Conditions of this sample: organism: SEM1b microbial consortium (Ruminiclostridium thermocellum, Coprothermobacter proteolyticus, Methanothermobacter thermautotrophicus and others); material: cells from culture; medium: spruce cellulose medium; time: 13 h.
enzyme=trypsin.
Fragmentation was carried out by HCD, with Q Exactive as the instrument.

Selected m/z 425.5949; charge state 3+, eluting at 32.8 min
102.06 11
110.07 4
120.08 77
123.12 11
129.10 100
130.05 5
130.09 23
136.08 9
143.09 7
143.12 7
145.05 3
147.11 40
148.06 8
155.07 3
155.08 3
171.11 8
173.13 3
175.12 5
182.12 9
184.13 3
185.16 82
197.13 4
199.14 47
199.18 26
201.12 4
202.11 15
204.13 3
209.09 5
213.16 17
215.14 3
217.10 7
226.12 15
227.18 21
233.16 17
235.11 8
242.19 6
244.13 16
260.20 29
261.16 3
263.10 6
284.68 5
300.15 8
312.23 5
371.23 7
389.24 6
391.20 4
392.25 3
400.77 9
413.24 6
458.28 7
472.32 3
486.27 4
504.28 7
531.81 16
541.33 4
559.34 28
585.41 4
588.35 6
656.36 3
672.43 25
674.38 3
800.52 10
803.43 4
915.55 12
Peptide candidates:
#1 VLFDKLGIELK, probability 99%
Modified residues: none
Elemental formula: C61H103N13O16
Bond coverage: 9 of 10
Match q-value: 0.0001
Measured neutral mass: 1273.763 Da
Order not shown by the fragments: G7-I8
Peak annotations: 147.11 y1, 260.20 y2, 389.24 y3, 559.34 y5, 672.43 y6, 800.52 y7, 400.77 y7^2+, 915.55 y8, 458.28 y8^2+, 531.81 y9^2+, 588.35 y10^2+, 213.16 b2, 129.10 y1-H2O, 130.09 y1-NH3, 242.19 y2-H2O, 371.23 y3-H2O, 541.33 y5-H2O, 392.25 y7-NH3^2+, 185.16 a2, 143.12 int(LG-CO), 171.11 int(LG), 233.16 int(LF-CO), 235.11 int(FD-CO), 244.13 int(DK), 261.16 int(LF), 263.10 int(FD), 300.15 int(GIE), 391.20 int(FDK), 413.24 int(LGIE), 504.28 int(LFDK), 102.06 imm(E), 120.08 imm(F)